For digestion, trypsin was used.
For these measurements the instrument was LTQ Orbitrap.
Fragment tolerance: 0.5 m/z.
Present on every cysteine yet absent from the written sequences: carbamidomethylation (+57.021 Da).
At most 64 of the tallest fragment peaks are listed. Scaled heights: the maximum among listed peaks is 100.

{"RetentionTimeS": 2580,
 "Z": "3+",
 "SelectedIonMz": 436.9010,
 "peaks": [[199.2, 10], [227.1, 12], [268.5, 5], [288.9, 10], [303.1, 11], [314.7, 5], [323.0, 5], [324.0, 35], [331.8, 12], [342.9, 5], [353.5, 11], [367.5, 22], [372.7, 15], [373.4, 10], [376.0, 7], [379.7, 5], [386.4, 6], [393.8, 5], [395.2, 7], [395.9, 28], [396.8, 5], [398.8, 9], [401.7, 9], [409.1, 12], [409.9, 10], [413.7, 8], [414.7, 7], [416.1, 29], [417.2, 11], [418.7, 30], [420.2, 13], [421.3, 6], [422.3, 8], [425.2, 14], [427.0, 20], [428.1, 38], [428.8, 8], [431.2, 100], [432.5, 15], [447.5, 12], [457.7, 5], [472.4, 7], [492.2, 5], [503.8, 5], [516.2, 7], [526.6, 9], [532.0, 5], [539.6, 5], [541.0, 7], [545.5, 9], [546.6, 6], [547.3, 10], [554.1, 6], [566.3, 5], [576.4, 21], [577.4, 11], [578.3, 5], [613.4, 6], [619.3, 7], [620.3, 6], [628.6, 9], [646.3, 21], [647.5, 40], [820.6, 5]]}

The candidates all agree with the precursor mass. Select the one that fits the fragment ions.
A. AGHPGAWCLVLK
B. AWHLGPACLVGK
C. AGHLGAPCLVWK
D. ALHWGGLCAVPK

Best fit: B

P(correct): 0.99
Labelled peaks:
y5²⁺	288.9
y3	303.1
y6²⁺	324.0
b6²⁺	331.8
b7²⁺	367.5
y7²⁺	372.7
b3	395.2
y8²⁺	401.7
y4	416.1
y4 M+1	417.2
precursor-H2O³⁺	431.2
b8²⁺	447.5
b9²⁺	503.8
y10²⁺	526.6
b5-H2O	547.3
y5	576.4
y11²⁺	619.3
y6	647.5